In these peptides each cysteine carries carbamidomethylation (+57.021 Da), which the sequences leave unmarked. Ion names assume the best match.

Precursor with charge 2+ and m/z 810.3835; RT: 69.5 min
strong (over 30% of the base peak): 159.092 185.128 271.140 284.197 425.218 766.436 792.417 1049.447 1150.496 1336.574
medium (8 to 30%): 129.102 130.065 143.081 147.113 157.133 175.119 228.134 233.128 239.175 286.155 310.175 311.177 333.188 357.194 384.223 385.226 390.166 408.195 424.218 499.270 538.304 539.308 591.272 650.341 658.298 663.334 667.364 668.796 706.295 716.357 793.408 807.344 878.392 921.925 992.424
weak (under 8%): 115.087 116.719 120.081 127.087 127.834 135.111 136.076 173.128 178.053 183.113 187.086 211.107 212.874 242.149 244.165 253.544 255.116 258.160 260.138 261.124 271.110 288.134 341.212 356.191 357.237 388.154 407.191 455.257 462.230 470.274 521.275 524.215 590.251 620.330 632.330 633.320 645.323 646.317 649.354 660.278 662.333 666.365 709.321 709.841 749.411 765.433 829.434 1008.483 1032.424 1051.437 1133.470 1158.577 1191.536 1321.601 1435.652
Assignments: a2 (157.13); Imm-W (159.09); y1 (175.12); b2 (185.13); y2-H2O (258.16); b3 (284.20); y3 (333.19); internal-AVW (357.19); y4 (462.23); b4 (470.27); y5 (591.27); y12-NH3++ (660.28); y12++ (668.80); y6 (706.30); y13-H2O++ (709.32); y7 (807.34); y8 (878.39); y9 (992.42); y10-NH3 (1032.42); y10 (1049.45); y11-NH3 (1133.47); y11 (1150.50); y12 (1336.57); y13 (1435.65)
Call: IAVWTGNATDEEGTR
Probability: 0.99
Elemental formula: C68H106N20O26 | Error: -3.9 ppm | Backbone bonds with an ion: 12 of 14 | Neutral mass: 1618.752 Da | Order not fixed by the main ion series: I1-A2, G13-T14

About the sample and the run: The sample comes from Nematostella vectensis. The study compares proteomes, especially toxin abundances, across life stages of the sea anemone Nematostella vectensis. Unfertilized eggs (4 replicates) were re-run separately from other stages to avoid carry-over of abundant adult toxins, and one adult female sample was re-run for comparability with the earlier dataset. Enzymatic digestion was performed using trypsin. The peptide ions were fragmented by HCD; the mass spectrometer was Q Exactive.